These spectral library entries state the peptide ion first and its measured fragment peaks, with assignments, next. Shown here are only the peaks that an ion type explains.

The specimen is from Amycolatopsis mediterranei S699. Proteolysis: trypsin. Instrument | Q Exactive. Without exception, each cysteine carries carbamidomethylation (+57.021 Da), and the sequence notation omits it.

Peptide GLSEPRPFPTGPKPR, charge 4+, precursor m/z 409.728
[
143.118,999 (a2)
171.112,81 (b2)
175.119,53 (y1)
189.088,296 (int. SE-CO)
217.082,158 (int. SE)
272.171,63 (y2)
277.673,77 (y5²⁺)
417.241,263 (y11³⁺)
489.266,260 (y13³⁺)
497.317,72 (y4)
498.280,55 (int. PRPF)
554.337,329 (y5)
616.357,165 (y11-H2O²⁺)
616.844,87 (y11-NH3²⁺)
625.359,660 (y11²⁺)
655.384,185 (y6)
752.433,89 (y7)
]
Confidence in the match: confident